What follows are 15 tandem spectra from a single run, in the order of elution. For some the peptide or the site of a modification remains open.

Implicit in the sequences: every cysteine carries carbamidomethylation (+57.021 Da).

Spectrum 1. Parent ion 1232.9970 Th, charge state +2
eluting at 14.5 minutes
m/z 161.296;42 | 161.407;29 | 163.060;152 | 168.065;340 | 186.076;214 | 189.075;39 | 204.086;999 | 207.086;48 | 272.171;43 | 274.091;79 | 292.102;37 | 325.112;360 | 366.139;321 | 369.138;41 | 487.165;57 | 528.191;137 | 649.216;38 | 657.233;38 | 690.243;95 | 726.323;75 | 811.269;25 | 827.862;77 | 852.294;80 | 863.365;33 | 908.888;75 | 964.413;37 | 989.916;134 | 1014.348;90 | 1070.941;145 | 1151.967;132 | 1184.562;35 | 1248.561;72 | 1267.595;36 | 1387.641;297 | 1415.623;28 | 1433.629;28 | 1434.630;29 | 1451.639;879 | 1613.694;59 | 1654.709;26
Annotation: 272.171 (y(2)), 863.365 (y(7)), 964.413 (y(8)), 168.065 (oxonium HexNAc-2H2O), 186.076 (oxonium HexNAc-H2O), 204.086 (oxonium HexNAc), 366.139 (oxonium HexHexNAc), 528.191 (oxonium Hex2HexNAc), 726.323 (Y1^2), 827.862 (Y2^2), 908.888 (Y3^2), 989.916 (Y4^2), 1070.941 (Y5^2), 1248.561 (Y0), 1451.639 (Y1), 1654.709 (Y2)
Possible identities:
#1 ANVTSENNM[+15.9949]PR, glycosylated (about 1216 Da of glycan, composition uncertain) (fairly confident, 90%)

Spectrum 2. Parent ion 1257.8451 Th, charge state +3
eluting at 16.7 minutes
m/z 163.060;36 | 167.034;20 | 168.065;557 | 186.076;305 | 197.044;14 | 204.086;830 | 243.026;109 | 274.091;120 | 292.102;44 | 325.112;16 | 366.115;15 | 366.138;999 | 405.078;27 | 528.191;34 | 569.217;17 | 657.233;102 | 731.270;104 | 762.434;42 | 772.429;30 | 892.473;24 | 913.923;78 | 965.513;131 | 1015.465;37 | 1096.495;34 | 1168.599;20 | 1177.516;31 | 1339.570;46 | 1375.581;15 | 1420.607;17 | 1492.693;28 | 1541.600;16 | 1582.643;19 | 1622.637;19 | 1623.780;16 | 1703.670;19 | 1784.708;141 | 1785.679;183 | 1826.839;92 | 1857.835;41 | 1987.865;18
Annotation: none made
Possible identities: not identified

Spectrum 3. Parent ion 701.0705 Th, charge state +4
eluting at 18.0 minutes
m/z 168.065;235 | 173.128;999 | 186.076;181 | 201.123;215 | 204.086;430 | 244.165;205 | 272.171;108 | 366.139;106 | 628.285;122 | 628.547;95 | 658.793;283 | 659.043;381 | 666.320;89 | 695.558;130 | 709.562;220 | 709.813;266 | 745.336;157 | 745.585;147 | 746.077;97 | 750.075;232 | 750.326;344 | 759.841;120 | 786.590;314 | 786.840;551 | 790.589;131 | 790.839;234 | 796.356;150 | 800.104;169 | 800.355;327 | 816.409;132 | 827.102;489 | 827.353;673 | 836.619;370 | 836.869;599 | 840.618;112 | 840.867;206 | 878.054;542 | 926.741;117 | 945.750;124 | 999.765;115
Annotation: none made
Possible identities: unknown

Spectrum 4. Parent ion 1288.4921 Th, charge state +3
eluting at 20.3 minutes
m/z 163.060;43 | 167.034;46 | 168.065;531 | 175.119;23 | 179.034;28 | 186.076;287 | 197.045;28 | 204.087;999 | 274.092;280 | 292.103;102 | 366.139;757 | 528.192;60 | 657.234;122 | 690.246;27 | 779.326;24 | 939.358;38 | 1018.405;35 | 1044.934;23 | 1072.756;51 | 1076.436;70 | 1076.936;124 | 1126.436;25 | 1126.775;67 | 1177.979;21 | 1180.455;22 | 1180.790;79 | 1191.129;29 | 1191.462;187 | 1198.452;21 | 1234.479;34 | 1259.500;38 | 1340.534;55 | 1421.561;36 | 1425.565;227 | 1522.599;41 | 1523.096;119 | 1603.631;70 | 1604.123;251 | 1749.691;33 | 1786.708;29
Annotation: none made
Possible identities: not identified

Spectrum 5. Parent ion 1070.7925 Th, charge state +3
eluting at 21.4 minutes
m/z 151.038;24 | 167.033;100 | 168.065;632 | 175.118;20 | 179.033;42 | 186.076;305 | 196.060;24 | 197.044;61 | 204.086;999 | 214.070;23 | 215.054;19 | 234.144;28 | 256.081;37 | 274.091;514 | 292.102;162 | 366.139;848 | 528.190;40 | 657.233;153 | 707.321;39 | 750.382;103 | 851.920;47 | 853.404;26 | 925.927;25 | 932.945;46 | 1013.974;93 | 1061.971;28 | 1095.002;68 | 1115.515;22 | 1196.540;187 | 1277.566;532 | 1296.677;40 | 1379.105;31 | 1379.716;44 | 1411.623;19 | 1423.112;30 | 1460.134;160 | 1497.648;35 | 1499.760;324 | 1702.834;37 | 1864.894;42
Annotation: none made
Possible identities: not identified

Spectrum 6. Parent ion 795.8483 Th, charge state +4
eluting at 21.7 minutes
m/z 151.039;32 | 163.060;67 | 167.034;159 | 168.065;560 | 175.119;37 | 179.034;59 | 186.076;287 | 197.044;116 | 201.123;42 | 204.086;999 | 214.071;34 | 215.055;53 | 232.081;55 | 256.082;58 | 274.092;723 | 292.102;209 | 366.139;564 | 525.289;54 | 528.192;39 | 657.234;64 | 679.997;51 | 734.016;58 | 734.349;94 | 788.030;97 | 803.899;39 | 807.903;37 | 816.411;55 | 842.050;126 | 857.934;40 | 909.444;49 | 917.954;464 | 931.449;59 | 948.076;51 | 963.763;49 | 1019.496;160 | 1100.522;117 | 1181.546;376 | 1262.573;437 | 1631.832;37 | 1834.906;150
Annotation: none made
Possible identities: not identified

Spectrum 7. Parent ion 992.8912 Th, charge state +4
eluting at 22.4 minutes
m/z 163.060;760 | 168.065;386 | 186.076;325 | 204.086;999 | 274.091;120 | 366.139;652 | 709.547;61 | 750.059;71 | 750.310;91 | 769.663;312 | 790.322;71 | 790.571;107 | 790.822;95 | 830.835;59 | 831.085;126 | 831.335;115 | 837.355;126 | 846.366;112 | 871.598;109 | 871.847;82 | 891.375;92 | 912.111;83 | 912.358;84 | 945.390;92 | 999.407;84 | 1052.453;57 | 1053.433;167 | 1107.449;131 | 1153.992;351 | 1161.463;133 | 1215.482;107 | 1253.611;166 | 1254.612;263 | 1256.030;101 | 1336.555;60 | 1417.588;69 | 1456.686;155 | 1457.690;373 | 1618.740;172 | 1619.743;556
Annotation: none made
Possible identities: unidentified

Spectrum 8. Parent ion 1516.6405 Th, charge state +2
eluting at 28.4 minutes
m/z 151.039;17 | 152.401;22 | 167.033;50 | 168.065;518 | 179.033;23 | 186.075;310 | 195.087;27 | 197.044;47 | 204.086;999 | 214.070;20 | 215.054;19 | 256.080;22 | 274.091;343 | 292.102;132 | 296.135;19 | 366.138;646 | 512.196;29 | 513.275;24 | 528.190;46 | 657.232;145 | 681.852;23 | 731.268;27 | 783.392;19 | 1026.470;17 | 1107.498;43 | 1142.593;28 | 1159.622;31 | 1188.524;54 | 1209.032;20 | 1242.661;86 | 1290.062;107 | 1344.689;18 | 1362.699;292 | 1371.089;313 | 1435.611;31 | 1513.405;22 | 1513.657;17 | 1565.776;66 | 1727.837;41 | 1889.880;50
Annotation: 195.087 (b(2)), 296.135 (b(3)), 168.065 (oxonium HexNAc-2H2O), 186.075 (oxonium HexNAc-H2O), 204.086 (oxonium HexNAc), 274.091 (oxonium NeuAc-H2O), 292.102 (oxonium NeuAc), 366.138 (oxonium HexHexNAc), 528.190 (oxonium Hex2HexNAc), 657.232 (oxonium HexHexNAcNeuAc), 681.852 (Y1^2), 783.392 (Y2^2), 1026.470 (Y5^2), 1159.622 (Y0), 1362.699 (Y1), 1565.776 (Y2), 1727.837 (Y3), 1889.880 (Y4)
Possible identities:
#1 GHTLTLNFTR plus an N-glycan near 1873 Da; its composition is open (fairly confident, 90%)

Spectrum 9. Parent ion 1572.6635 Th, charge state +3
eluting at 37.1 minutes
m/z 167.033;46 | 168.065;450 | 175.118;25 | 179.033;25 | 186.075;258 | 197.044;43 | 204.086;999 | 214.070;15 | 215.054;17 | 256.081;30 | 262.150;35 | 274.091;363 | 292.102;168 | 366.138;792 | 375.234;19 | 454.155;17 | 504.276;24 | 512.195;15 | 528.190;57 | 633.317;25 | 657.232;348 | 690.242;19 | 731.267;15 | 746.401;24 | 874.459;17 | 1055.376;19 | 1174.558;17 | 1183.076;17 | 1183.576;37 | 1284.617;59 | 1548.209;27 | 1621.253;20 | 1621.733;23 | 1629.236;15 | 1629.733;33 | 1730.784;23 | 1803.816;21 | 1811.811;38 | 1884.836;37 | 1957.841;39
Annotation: 175.118 (y(1)), 262.150 (y(2)), 375.234 (y(3)), 504.276 (y(4)), 633.317 (y(5)), 746.401 (y(6)), 874.459 (y(7)), 1803.816 (y(16)-NH3), 168.065 (oxonium HexNAc-2H2O), 186.075 (oxonium HexNAc-H2O), 204.086 (oxonium HexNAc), 274.091 (oxonium NeuAc-H2O), 292.102 (oxonium NeuAc), 366.138 (oxonium HexHexNAc), 512.195 (oxonium HexHexNAcFuc), 528.190 (oxonium Hex2HexNAc), 657.232 (oxonium HexHexNAcNeuAc), 1183.076 (Y0^2), 1284.617 (Y1^2), 1548.209 (Y4^2), 1629.236 (Y5^2), 1183.576 (Y0^2 isotope), 1629.733 (Y5^2 isotope)
Possible identities:
#1 AALAAFNAQNN[+2350.8304]GSNFQLEEISR (fairly confident, 90%)
Chemical formula: C191H303N37O100
Precursor mass error: -1.6 ppm
Share of listed intensity explained: 90%

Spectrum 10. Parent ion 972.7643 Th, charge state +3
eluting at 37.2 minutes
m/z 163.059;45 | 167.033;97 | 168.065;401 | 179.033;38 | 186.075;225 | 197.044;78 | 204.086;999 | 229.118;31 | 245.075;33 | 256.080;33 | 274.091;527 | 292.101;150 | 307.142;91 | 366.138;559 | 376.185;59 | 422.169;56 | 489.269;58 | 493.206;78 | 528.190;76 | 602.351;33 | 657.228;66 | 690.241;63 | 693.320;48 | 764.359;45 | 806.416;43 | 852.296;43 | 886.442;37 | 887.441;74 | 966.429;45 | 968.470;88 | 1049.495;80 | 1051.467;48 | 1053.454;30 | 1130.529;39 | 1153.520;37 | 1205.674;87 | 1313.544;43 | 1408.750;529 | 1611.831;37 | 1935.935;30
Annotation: 229.118 (b(2)), 376.185 (b(3)), 489.269 (b(4)), 602.351 (b(5)), 168.065 (oxonium HexNAc-2H2O), 186.075 (oxonium HexNAc-H2O), 204.086 (oxonium HexNAc), 274.091 (oxonium NeuAc-H2O), 292.101 (oxonium NeuAc), 366.138 (oxonium HexHexNAc), 528.190 (oxonium Hex2HexNAc), 657.228 (oxonium HexHexNAcNeuAc), 806.416 (Y2^2), 887.441 (Y3^2), 968.470 (Y4^2), 1049.495 (Y5^2), 1205.674 (Y0), 1408.750 (Y1), 1611.831 (Y2), 1935.935 (Y4)
Possible identities:
#1 LDFIILN[+1710.5977]ETK (fairly confident, 90%)
Chemical formula: C121H198N16O65
Precursor mass error: +1.1 ppm
Share of listed intensity explained: 80%

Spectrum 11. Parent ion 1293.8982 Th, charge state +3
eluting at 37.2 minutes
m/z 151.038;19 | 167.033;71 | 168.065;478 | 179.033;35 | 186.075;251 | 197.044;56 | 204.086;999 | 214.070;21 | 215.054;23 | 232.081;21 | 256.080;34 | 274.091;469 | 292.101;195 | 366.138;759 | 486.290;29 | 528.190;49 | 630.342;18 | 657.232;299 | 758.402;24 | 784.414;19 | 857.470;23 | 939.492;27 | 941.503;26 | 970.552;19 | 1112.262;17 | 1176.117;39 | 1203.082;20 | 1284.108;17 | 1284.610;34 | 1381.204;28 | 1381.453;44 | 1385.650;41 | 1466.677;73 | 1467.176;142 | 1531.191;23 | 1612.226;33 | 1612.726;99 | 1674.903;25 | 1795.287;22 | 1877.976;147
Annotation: 486.290 (y(4)), 630.342 (y(6)), 758.402 (y(7)), 857.470 (y(8)), 970.552 (y(9)), 168.065 (oxonium HexNAc-2H2O), 186.075 (oxonium HexNAc-H2O), 204.086 (oxonium HexNAc), 274.091 (oxonium NeuAc-H2O), 292.101 (oxonium NeuAc), 366.138 (oxonium HexHexNAc), 528.190 (oxonium Hex2HexNAc), 657.232 (oxonium HexHexNAcNeuAc), 939.492 (Y1^2), 1203.082 (Y4^2), 1284.108 (Y5^2), 1674.903 (Y0), 1877.976 (Y1), 1284.610 (Y5^2 isotope)
Possible identities:
#1 TQN[+2204.7724]FTLLVQGSPELK (fairly confident, 90%)
Chemical formula: C159H259N25O85
Precursor mass error: +0.4 ppm
Share of listed intensity explained: 81%

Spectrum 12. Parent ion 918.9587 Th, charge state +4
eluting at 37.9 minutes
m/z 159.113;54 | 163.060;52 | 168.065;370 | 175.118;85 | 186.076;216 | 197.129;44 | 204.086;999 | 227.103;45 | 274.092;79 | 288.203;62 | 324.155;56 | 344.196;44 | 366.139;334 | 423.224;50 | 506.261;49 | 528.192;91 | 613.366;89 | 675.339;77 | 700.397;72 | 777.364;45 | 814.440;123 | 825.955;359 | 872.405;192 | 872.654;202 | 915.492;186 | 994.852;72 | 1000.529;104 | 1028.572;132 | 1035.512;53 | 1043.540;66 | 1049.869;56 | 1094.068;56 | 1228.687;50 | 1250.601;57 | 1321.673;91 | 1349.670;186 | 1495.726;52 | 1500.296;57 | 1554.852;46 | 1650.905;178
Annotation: none made
Possible identities: unknown

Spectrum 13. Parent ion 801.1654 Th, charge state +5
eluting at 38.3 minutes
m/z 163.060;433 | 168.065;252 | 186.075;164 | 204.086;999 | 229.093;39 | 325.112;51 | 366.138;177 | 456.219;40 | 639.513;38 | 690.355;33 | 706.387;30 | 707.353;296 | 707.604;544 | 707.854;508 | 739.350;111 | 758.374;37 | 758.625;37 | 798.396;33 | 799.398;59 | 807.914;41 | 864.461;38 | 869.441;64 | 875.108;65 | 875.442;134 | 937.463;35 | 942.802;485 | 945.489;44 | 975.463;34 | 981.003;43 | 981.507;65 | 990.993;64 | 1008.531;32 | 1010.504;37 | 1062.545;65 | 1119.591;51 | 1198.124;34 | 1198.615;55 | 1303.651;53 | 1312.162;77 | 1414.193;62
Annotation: 456.219 (y(4)), 739.350 (y(6)), 1008.531 (y(9)), 945.489 (y(16)^2), 981.003 (y(17)^2), 1062.545 (y(18)^2), 1198.124 (y(21)^2), 229.093 (b(2)), 1010.504 (b(9)), 1198.615 (y(11)-H2O), 799.398 (b(14)-H2O^2), 168.065 (oxonium HexNAc-2H2O), 186.075 (oxonium HexNAc-H2O), 204.086 (oxonium HexNAc), 366.138 (oxonium HexHexNAc), 707.353 (Y1^4), 875.108 (Y0^3), 942.802 (Y1^3), 1312.162 (Y0^2), 707.604 (Y1^4 isotope), 707.854 (Y1^4 2nd isotope), 875.442 (Y0^3 isotope), 981.507 (y(17)^2 isotope)
Possible identities:
#1 NNGTLYAYIFLHHAGVLPWHDGK, glycosylated (about 1378 Da of glycan, composition uncertain) (fairly confident, 90%)

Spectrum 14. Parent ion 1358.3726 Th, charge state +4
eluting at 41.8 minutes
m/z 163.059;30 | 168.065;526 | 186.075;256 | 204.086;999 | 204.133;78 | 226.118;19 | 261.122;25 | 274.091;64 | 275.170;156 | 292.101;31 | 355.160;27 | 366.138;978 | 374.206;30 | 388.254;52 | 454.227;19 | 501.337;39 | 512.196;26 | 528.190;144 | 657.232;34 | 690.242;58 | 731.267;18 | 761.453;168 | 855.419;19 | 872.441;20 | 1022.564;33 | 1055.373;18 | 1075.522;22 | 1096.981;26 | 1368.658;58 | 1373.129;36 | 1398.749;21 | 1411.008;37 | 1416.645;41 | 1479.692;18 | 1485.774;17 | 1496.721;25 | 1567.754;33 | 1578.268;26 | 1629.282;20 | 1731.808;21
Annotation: none made
Possible identities: unidentified

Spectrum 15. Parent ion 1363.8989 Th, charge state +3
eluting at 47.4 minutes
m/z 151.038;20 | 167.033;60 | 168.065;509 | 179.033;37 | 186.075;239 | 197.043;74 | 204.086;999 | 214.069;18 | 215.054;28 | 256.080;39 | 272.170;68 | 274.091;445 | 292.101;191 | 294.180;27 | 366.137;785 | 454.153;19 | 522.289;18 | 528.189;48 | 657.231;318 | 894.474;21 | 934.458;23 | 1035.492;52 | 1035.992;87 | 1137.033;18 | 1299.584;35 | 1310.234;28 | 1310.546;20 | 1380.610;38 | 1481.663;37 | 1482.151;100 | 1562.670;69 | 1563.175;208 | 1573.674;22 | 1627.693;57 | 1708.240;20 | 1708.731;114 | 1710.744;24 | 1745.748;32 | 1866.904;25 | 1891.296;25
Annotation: 294.180 (y(2)), 522.289 (y(4)), 894.474 (y(7)), 168.065 (oxonium HexNAc-2H2O), 186.075 (oxonium HexNAc-H2O), 204.086 (oxonium HexNAc), 366.137 (oxonium HexHexNAc), 528.189 (oxonium Hex2HexNAc), 1035.492 (Y1^2), 1137.033 (Y2^2), 1866.904 (Y0), 1035.992 (Y1^2 isotope)
Possible identities:
#1 LGACNDTLQQLMEVFK plus an N-glycan near 2223 Da; its composition is open (fairly confident, 90%)

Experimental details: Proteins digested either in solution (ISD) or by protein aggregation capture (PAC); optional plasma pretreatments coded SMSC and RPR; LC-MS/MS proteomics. The peptides come from proteins digested with trypsin. The technique used to fragment the peptides was HCD.